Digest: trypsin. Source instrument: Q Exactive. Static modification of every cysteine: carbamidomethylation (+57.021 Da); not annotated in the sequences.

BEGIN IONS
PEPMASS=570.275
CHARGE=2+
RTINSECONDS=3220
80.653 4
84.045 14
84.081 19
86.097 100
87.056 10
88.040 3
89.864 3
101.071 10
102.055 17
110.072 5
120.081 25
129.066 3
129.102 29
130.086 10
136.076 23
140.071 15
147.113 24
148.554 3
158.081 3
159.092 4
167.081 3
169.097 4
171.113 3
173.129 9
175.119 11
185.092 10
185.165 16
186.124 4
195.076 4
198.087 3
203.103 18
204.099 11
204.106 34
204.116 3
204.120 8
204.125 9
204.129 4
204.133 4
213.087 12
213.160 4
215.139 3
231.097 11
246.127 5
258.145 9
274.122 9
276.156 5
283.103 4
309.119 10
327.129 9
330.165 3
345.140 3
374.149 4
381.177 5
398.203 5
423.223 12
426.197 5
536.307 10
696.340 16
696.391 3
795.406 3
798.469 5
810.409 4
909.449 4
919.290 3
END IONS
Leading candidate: ETNVCIFEK
Probability: 99%
Not ruled out: none found
Mods: only the fixed ones
Formula: C49H78N12O17S
Share of listed intensity explained: 60%
Precursor neutral mass: 1138.535 Da
Termini: one end was not made by the enzyme
Peak annotations:
84.045	imm(E-H2O)
84.081	imm(K-NH3)
86.097	imm(L/I)
87.056	imm(N)
102.055	a1
120.081	imm(F)
129.102	y1-H2O
130.086	y1-NH3
147.113	y1
203.103	a2
213.087	b2-H2O
231.097	b2
246.127	internal-CI-CO
258.145	y2-H2O
274.122	internal-CI
276.156	y2
327.129	b3-H2O
345.140	b3
374.149	internal-NVC
398.203	y6++
423.223	y3
426.197	b4-H2O
536.307	y4
696.340	y5
795.406	y6
909.449	y7